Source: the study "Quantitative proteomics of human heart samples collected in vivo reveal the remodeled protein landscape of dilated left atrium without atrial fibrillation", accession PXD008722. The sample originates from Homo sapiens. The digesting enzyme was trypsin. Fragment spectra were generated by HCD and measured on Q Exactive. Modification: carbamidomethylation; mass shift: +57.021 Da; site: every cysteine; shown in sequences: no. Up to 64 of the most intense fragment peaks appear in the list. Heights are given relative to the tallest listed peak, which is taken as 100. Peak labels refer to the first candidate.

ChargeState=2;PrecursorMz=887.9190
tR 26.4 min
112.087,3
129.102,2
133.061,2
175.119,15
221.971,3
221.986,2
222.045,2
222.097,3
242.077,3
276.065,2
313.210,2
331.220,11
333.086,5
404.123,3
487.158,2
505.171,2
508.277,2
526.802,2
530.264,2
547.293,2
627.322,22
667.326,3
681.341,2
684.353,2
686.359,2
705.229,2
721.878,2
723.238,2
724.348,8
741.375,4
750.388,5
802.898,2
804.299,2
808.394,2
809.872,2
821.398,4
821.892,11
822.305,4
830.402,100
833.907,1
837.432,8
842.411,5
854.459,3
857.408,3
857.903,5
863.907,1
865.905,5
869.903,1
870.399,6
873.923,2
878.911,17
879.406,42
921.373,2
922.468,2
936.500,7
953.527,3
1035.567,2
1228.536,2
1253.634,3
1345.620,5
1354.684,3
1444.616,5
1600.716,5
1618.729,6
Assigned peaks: y1 +R (175.119), y2 +R (331.220), y4 +SE (547.293), y5 +H (684.353), y6 +G (741.375), y7 +L (854.459), y8 +V (953.527), y9 2+ +V (526.802), y11 2+ +TW[Dioxidation] (686.359), y12 2+ +A (721.878), y13 2+ +G (750.388), y14 2+ +C (830.402), b2 +DC (276.065), b3 +G (333.086), b4 +A (404.123), b5 +T (505.171), b6 +W[Dioxidation] (723.238), b7 +V (822.305), b8 +V (921.373), b11 +LGH (1228.536), b13 +SE (1444.616), b14 +R (1600.716), y2-H2O (313.210), y4-NH3 (530.264), y5-NH3 (667.326), y6-NH3 (724.348), y7-NH3 (837.432), y8-NH3 (936.500), y9-NH3 (1035.567), y10-NH3 (1253.634), y10-NH3 2+ (627.322), y11-NH3 (1354.684), y14-H2O 2+ (821.398), y14-NH3 2+ (821.892), b5-H2O (487.158), b6-H2O (705.229), b7-H2O (804.299), p-H2O 2+ (878.911), p-NH3 2+ (879.406), imm R-NH3 (112.087)
Interpretation: DCGATW[Dioxidation]VVLGHSERR [90%]
Modifications: dioxidation on W6
Monoisotopic mass: 1773.8217 Da
Mass error: +1.0 ppm
Intensity explained: 83%
Bonds covered: 13 of 14
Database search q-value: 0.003
Protein match: Triosephosphate isomerase (TPI1, P60174)
Observed mass: 1773.823 Da
Residues whose order the peaks leave open: S12-E13